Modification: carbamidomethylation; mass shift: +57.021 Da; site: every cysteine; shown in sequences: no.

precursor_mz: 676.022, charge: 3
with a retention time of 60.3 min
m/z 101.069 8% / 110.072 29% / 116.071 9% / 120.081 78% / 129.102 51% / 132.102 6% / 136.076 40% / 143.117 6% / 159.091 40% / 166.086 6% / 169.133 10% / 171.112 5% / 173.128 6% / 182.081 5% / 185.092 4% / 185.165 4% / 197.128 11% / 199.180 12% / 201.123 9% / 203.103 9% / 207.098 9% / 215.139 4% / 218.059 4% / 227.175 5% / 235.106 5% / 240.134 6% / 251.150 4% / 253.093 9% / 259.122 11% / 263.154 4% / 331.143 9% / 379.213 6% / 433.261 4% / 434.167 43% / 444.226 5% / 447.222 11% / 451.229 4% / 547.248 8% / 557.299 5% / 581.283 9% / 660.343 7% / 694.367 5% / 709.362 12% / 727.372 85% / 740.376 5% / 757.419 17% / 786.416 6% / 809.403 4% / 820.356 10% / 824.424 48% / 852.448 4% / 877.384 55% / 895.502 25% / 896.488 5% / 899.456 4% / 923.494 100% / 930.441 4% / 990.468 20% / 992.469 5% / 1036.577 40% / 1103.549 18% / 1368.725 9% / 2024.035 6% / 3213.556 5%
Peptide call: PRALSSDPVIIGCLIHDY (99%)
Monoisotopic mass: 2025.0353 Da
Share of listed intensity explained: 62%
Measured neutral mass: 2025.044 Da
Residues whose order the peaks leave open: P1-D7, C13-L14, H16-D17
Annotation:
- 110.07: imm H
- 136.08: imm Y
- 143.12: internal-IG-CO
- 169.13: internal-PV-CO
- 171.11: internal-IG
- 173.13: internal-LS-CO
- 182.08: y1+
- 197.13: internal-PV
- 199.18: internal-II-CO
- 201.12: internal-LS
- 218.06: internal-GC
- 227.18: internal-II
- 251.15: internal-IH
- 253.09: internal-HD
- 331.14: internal-IGC
- 434.17: y3+
- 444.23: internal-IIGC
- 547.25: y4+
- 709.36: b7-H2O+
- 727.37: b7+
- 820.36: y6+
- 824.42: b8+
- 877.38: y7+
- 895.50: a9+
- 923.49: b9+
- 990.47: y8+
- 1036.58: b10+
- 1103.55: y9+

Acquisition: This one is from Mus musculus. Recorded for this sample: extract: 80% acetonitrile supernatant, HLB solid phase extraction, reduced and alkylated peptides. The samples were not digested with a protease. Recorded on Q Exactive.